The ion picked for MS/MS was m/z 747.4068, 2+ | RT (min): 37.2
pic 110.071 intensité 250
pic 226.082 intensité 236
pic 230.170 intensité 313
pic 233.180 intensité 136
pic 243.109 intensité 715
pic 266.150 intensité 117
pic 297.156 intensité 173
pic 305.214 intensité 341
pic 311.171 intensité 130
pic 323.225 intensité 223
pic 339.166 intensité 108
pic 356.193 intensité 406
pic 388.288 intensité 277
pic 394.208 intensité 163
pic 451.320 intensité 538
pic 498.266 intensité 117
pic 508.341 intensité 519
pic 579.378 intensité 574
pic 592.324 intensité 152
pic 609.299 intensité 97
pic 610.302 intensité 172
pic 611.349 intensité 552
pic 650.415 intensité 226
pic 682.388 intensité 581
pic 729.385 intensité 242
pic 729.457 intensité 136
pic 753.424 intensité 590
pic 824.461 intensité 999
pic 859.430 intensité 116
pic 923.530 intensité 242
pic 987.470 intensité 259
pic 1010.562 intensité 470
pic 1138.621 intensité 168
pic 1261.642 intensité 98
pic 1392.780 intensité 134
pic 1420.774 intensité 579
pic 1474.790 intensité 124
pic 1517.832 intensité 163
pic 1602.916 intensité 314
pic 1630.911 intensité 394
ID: NQLQSVAAAC(+57.02)K(+304.21)
Conf.: 99%
Mods: carbamidomethylation on C10 and a TMTpro tag on K11
Elemental formula: C56[13C]7H109N17[15N]2O20S
Calculated mass: 1492.7993 Da
Intensity explained: 49%
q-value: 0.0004
Residues whose order the peaks leave open: N1-Q2
What each peak is: {"y5": 824.461, "b2": 243.109, "y4": 753.424, "y3": 682.388, "y2": 611.349, "y1": 451.320, "y7": 1010.562, "b3": 356.193, "tag ion": 305.214, "y6": 923.530, "b2-NH3": 226.082, "y8": 1138.621, "b3-NH3": 339.166}

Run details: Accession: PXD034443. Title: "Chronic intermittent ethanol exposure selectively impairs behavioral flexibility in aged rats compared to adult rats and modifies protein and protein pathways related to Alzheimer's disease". Taxonomy: Rattus norvegicus. Experimental condition: material: hippocampus; time: young adult (8 weeks old at start); tmt mix: ethanol gavage and water gavage rats; fraction: 19. Protease used: trypsin. Acquisition was done on Q Exactive HF.